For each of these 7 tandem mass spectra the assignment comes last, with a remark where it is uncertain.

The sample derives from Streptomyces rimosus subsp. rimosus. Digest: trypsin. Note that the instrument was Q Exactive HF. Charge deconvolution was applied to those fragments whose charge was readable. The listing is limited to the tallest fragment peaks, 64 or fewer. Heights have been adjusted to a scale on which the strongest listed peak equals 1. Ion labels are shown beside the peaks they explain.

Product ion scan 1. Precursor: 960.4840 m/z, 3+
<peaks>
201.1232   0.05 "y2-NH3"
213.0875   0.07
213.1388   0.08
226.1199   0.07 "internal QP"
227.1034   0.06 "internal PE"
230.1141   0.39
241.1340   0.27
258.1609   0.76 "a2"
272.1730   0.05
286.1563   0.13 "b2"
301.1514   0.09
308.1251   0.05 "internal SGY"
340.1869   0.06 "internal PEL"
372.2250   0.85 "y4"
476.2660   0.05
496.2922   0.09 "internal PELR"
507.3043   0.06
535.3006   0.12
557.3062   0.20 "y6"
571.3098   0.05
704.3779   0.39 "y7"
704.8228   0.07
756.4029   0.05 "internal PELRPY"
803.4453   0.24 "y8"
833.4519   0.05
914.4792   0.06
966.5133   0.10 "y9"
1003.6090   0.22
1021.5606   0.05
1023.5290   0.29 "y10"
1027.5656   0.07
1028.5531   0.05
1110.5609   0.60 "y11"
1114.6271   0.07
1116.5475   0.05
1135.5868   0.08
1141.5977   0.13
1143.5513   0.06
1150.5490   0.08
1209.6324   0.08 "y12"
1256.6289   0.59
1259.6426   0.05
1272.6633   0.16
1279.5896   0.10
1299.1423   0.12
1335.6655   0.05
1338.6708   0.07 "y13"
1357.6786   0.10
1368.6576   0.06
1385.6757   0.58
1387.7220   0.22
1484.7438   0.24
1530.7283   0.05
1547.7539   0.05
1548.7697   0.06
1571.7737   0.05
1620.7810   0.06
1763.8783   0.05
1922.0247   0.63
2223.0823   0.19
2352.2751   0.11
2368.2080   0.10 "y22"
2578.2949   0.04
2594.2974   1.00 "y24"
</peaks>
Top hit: WVPELRPYTGLNDEVSGYVFGQPGAK
Probability correct: 0.90

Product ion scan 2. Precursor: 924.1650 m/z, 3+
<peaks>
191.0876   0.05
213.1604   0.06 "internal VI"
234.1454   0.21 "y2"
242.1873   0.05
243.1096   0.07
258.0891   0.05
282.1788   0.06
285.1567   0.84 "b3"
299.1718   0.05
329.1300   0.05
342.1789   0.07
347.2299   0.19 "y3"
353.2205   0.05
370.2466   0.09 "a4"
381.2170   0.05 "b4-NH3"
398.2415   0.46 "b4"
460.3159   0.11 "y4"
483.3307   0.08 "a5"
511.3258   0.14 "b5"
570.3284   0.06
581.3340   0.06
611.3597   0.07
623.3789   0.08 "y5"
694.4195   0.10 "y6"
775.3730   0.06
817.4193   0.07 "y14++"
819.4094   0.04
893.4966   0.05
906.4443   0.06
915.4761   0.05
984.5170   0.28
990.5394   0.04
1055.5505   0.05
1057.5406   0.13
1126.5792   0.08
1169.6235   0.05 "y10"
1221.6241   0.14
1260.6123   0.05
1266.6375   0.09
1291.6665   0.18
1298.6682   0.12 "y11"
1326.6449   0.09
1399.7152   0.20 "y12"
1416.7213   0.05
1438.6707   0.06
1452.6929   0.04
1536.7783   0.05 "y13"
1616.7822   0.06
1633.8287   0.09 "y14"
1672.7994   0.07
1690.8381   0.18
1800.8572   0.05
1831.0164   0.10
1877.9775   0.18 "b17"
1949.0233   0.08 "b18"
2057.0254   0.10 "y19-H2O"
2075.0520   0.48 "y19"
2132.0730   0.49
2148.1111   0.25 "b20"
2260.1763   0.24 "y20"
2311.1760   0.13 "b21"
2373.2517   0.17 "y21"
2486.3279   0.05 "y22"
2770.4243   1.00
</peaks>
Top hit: GQVIIK(+57.02)PGSVTPHTEFEAQAYILSK
Probability correct: 0.70
Could also be: anything else 0.30

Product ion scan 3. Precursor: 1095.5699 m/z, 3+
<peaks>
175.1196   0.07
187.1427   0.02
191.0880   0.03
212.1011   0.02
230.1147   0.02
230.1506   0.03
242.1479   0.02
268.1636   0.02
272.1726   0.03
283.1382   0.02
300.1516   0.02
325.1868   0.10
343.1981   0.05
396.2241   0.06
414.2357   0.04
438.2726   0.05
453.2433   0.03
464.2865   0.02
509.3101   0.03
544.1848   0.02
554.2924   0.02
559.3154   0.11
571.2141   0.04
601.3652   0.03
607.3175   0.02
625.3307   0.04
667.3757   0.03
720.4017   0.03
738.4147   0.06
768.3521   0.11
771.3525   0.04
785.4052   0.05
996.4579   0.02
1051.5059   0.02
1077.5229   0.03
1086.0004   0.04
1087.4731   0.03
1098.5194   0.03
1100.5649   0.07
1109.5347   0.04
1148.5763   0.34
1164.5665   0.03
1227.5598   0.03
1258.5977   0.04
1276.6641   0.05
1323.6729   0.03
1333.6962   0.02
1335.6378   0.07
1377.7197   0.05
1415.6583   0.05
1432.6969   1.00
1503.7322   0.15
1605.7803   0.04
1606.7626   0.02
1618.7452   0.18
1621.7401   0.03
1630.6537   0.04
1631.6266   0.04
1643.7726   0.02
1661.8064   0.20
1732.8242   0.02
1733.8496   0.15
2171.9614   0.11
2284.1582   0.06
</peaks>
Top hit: unknown

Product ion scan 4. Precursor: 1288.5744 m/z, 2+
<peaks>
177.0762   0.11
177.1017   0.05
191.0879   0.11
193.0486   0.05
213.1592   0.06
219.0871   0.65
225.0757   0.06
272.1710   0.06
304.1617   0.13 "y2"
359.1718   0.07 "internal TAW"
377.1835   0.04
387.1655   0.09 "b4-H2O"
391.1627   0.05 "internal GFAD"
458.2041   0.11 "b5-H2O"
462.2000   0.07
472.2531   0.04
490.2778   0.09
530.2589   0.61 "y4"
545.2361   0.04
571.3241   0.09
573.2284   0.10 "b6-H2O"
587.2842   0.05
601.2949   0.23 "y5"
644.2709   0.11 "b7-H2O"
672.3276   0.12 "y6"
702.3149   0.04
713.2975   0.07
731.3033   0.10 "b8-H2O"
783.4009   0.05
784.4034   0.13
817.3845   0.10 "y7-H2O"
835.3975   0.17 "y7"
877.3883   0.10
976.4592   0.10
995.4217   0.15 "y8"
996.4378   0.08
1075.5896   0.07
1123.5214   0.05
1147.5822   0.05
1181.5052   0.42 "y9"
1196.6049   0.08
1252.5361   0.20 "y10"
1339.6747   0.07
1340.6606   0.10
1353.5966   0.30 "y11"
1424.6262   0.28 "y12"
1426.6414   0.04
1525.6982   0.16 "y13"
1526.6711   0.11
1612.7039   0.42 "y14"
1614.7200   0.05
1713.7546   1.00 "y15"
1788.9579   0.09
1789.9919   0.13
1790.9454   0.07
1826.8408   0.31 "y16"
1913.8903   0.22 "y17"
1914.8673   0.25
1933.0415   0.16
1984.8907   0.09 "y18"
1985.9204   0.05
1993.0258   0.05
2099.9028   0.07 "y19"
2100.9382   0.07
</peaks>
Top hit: EAGFADASITSTATAWC(+57.02)YAAPEER as its M+1 isotope
Probability correct: 0.99

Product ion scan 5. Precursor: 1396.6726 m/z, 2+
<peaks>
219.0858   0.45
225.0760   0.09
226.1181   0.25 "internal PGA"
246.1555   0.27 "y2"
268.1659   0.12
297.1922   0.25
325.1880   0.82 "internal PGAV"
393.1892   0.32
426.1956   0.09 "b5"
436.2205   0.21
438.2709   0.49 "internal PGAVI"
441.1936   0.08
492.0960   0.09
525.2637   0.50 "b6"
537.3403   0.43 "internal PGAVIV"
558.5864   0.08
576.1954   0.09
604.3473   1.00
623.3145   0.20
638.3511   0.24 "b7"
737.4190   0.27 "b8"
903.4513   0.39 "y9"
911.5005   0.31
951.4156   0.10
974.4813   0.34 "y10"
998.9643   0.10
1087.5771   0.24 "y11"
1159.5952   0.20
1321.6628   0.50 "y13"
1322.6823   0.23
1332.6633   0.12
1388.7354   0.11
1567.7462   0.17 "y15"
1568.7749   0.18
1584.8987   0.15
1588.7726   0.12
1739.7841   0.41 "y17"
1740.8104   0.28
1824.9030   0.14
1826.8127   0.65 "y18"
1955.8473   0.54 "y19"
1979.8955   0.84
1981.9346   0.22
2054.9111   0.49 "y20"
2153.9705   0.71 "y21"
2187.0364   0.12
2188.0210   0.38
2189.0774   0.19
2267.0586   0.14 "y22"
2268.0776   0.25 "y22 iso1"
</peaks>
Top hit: AEPGAVIVVESGDMDYALAGGNVC(+57.02)AVAR as its M+1 isotope
Probability correct: 0.90

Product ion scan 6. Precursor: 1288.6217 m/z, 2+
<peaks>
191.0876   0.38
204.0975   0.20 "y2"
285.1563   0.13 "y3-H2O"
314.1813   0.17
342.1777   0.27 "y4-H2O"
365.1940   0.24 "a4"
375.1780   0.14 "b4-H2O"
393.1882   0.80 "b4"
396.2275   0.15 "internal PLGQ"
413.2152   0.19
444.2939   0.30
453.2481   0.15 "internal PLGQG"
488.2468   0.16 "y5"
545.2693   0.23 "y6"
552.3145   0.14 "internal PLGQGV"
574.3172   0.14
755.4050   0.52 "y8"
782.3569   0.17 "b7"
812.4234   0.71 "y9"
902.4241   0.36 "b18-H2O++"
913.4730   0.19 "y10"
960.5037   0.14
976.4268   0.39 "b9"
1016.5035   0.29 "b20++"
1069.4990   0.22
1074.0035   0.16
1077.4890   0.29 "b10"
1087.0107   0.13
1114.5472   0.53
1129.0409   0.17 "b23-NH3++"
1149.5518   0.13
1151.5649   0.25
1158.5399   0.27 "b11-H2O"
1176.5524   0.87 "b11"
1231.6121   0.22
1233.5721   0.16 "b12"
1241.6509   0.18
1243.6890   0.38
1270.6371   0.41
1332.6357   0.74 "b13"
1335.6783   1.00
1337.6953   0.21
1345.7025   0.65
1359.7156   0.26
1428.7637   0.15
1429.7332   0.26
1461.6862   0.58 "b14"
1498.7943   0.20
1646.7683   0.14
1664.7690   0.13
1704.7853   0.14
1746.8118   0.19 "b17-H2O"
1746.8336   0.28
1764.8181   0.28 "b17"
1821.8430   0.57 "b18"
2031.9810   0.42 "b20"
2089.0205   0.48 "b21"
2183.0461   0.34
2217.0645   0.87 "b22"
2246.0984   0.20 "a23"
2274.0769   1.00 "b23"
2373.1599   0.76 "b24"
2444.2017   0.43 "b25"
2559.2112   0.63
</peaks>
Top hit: TPGHPEYGHTVGVETTTGPLGQGVAN
Probability correct: 0.99

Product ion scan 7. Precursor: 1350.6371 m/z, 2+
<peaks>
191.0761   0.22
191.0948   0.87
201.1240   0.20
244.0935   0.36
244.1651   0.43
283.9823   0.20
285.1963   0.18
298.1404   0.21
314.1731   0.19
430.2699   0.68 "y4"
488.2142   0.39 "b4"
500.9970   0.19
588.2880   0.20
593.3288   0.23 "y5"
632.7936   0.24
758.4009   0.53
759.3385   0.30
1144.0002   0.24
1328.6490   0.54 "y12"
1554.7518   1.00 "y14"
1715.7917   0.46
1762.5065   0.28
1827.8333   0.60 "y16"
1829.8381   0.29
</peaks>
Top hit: MLNEIDGVLC(+57.02)PEPEGAFYAYPSVK as its M+1 isotope
Probability correct: 0.90